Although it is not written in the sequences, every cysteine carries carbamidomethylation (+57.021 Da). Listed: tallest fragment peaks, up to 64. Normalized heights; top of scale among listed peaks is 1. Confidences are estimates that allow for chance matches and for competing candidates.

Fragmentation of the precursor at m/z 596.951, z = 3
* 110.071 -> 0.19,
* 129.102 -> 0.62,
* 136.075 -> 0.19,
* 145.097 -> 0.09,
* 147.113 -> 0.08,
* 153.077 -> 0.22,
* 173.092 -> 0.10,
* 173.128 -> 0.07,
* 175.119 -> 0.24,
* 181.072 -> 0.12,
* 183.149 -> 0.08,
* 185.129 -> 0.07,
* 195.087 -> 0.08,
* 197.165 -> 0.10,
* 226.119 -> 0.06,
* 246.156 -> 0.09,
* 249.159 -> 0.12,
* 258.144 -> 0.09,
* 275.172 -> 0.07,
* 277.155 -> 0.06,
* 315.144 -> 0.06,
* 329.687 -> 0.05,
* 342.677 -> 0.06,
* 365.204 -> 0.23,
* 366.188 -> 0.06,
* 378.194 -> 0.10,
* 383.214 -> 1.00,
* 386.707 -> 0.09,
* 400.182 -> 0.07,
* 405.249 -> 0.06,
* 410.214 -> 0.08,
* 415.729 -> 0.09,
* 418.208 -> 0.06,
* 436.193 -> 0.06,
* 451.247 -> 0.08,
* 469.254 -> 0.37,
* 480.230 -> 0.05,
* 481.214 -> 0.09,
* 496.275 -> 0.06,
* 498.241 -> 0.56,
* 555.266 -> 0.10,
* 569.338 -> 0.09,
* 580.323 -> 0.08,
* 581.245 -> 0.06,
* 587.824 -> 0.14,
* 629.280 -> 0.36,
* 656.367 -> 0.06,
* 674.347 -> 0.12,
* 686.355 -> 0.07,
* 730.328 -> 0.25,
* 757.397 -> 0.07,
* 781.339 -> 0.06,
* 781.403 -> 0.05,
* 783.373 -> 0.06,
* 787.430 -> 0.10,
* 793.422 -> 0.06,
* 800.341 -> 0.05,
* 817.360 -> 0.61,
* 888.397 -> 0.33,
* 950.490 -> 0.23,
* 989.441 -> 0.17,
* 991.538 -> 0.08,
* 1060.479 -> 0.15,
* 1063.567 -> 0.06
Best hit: [Carbamyl]-HGSKYLATASTMDHAR (99%)
Mods: carbamylation on the N-terminus
Protein match: Myelin basic protein (MBP, P02686)
Protein's organism: Homo sapiens
Neutral mass: 1787.831 Da
Residues the ladder does not order: G2-L6
Fragment matches: 110.071 is H immonium, 136.075 is Y immonium, 145.097 is internal AT-CO, 153.077 is a1, 173.092 is internal AT, 175.119 is y1, 181.072 is b1, 185.129 is internal LA, 246.156 is y2, 249.159 is internal YL-CO, 277.155 is internal YL, 315.144 is y5++, 365.204 is y3-H2O, 366.188 is y3-NH3, 383.214 is y3, 400.182 is y7-H2O++, 436.193 is b4-NH3, 480.230 is y4-H2O, 481.214 is y4-NH3, 498.241 is y4, 629.280 is y5, 730.328 is y6, 783.373 is b7-NH3, 800.341 is y7-NH3, 817.360 is y7, 888.397 is y8, 989.441 is y9, 1060.479 is y10
Apparently also in the isolation window: KIYIGDQVQK (2+, m/z 596.34): 147.113 is y1, 275.172 is y2, 405.249 is b3, 674.347 is y6, 787.430 is y7, 950.490 is y8

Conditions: Biological source: Homo sapiens. Sample conditions: clinical group: histologically normal; time: adult; material: spinal cord; extract: basic reversed-phase peptide fractionation; method: basic reversed-phase fractionation, LTQ Orbitrap Elite; fraction: 03. The proteins were cleaved with trypsin. Acquired with HCD fragmentation.